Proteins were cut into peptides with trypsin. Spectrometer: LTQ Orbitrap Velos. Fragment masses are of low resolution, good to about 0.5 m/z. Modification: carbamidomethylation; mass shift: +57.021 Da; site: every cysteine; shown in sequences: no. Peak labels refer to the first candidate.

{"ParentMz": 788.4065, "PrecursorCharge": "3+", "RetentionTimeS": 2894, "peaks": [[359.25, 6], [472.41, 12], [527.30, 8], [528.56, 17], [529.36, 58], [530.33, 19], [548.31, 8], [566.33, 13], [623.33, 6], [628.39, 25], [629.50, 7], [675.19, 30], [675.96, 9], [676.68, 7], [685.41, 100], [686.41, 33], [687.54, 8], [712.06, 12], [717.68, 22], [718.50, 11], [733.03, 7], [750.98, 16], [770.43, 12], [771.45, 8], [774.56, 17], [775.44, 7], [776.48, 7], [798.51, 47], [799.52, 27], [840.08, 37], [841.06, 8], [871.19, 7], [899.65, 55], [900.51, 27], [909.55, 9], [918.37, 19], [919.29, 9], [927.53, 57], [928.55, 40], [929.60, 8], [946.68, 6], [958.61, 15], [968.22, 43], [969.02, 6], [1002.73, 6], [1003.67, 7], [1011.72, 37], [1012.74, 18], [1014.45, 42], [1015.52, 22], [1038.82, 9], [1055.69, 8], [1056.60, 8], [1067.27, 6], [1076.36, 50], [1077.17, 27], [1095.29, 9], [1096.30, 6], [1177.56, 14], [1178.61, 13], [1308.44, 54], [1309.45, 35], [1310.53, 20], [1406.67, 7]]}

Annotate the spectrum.
359.25 y3 +ALR; 472.41 y4 +L; 529.36 y5 +G; 628.39 y6 +V; 685.41 y7 +G; 798.51 y8 +L; 927.53 y9 +E; 1055.69 y10 +K; 528.56 y10++; 675.19 y12++ +YM; 733.03 y13++ +D; 871.19 y15++ +FE; 899.65 y16++ +G; 968.22 y17++ +H; 1011.72 y18++ +S; 1076.36 y19++ +E; 717.68 y19+++; 750.98 y20+++ +V; 566.33 b5; 623.33 b6 +G; 770.43 b7 +F; 1014.45 b9 +ED; 1177.56 b10 +Y; 1308.44 b11 +M; 840.08 b14++ +KEL; 918.37 b16++ +GV; 946.68 b17++ +G; 1038.82 b19++ +LA; 1095.29 b20++ +L; 548.31 b5-H2O; 774.56 b13-H2O++; 909.55 y9-H2O or b16-NH3++; 530.33 y5 13C; 629.50 y6 13C; 686.41 y7 13C; 771.45 b7 13C; 799.52 y8 13C; 928.55 y9 13C; 1015.52 b9 13C; 1178.61 b10 13C; 1309.45 b11 13C

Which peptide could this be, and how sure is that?
LVESHGFEDYMKELGVGLALR, 0.99